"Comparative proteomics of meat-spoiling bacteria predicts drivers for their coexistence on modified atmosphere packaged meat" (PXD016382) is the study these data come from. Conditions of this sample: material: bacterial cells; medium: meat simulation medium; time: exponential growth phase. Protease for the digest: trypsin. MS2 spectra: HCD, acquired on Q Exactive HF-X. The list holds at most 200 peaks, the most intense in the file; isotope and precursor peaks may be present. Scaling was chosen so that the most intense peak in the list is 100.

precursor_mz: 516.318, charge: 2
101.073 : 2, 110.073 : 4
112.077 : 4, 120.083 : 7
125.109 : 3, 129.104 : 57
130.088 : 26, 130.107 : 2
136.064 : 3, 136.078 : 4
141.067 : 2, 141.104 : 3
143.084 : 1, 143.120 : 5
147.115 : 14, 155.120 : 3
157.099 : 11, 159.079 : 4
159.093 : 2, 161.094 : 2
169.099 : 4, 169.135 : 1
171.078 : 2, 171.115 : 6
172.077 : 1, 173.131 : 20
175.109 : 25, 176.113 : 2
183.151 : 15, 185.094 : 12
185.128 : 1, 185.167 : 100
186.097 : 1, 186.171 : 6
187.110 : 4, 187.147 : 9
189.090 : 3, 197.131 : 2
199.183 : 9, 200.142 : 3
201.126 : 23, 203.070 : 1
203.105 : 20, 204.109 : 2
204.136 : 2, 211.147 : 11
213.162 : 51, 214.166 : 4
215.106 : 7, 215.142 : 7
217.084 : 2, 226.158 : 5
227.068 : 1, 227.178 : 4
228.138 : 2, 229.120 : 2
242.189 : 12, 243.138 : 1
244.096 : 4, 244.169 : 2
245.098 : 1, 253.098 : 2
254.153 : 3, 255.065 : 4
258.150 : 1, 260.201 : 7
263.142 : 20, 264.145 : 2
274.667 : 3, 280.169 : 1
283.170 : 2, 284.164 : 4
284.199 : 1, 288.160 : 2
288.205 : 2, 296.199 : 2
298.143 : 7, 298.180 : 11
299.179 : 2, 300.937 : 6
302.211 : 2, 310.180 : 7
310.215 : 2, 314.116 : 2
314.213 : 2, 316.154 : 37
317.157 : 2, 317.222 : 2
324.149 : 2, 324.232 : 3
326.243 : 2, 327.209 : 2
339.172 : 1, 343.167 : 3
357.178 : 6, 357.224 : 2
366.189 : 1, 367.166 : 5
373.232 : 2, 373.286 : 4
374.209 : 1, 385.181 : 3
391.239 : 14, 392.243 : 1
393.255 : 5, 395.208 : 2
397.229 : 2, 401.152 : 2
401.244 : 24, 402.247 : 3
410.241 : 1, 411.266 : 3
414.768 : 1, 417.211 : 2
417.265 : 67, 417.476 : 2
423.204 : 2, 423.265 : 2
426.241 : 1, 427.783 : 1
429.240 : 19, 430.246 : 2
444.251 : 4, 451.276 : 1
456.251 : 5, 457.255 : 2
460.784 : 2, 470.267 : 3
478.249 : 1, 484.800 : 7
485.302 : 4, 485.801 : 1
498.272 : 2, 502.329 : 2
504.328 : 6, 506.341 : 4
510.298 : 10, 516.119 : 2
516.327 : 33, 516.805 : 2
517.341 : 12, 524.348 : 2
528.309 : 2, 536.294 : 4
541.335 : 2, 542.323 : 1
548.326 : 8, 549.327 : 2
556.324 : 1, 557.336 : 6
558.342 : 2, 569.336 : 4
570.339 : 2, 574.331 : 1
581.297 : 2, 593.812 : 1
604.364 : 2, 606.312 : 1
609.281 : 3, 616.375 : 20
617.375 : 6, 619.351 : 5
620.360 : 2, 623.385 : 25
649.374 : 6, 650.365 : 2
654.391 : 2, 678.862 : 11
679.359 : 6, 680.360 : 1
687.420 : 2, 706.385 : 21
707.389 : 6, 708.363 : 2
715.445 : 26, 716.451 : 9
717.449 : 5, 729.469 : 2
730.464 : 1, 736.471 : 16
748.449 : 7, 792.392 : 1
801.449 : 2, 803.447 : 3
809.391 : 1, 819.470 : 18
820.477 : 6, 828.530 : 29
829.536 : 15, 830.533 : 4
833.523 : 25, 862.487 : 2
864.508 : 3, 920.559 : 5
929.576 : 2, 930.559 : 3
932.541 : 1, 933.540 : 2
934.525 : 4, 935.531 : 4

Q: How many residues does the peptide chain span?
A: It has 9 residues.

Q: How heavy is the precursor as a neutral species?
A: It is 1030.621 Da, since (m/z − 1.00728) × 2 gives that value.

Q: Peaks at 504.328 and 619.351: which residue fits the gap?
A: Subtraction gives 115.023, which matches the residue mass of aspartate (D) (115.027).

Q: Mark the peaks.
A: {"263.142": "y2", "391.239": "y3", "504.328": "y4", "619.351": "y5", "310.180": "y5(2+)", "706.385": "y6", "819.470": "y7", "410.241": "y7(2+)", "213.162": "b2", "528.309": "b5", "374.209": "y3-NH3", "510.298": "b5-H2O", "623.385": "b6-H2O", "185.167": "a2", "296.199": "internal IIS-H2O", "298.143": "internal ISD-H2O", "314.213": "internal IIS", "316.154": "internal ISD", "429.240": "internal IISD", "444.251": "internal SDIK", "120.083": "immonium F", "186.171": "a2 13C", "214.166": "b2 13C", "264.145": "y2 13C", "317.157": "internal ISD 13C", "392.243": "y3 13C", "430.246": "internal IISD 13C", "620.360": "y5 13C", "707.389": "y6 13C", "820.477": "y7 13C"}

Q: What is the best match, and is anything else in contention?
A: VIISDIKPF
Confidence in the match: 0.95
Probably mixed in: TTLVNELLK [z=2] - y1 147.115, b2 203.105, y2 260.201, y3 373.286, y4 502.329, y5 616.375, y6 715.445, y7 828.530, y8 929.576